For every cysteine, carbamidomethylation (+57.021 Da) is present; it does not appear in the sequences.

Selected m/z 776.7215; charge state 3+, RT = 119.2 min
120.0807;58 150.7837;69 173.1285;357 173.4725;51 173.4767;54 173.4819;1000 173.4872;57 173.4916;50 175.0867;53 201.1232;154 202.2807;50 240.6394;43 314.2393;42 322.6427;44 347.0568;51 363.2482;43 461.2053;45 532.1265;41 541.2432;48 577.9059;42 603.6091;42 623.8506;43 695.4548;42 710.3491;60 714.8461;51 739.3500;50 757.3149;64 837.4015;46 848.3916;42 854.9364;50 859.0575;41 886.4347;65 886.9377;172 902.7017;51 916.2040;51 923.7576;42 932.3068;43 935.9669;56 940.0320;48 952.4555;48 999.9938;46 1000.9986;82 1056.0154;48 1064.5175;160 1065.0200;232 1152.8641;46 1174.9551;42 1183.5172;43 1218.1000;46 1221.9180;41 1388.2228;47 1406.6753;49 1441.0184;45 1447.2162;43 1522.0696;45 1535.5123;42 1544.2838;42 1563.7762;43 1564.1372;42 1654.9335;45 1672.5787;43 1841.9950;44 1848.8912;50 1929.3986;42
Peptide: TVEQVVM(ox)VDIDKVVTDFCSK, fairly high, 90%
Elemental formula: C100H166N24O35S2
Intensity explained: 26%
Bond coverage: 6 of 19
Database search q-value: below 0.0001
Annotated peaks: y4 at 541.24, y6 at 757.31, y15(2+) at 886.43, y16(2+) at 935.97, y17(2+) at 999.99, y18(2+) at 1064.52, b2 at 201.12, a2 at 173.13, internal-VM(ox)VD at 461.21, imm(F) at 120.08, y18(2+) 13C at 1065.02

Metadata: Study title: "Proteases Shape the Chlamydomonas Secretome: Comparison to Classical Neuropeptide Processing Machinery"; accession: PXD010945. Sample species: Chlamydomonas reinhardtii. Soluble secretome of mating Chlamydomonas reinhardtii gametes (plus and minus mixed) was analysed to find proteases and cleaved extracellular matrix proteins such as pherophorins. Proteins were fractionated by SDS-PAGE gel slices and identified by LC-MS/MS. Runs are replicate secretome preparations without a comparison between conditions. Recorded for this sample: material: soluble secretome of mating gametes; extract: SDS-PAGE gel slice, tryptic digest. Proteins were proteolysed with trypsin. Recorded with HCD fragmentation (instrument: Orbitrap Fusion).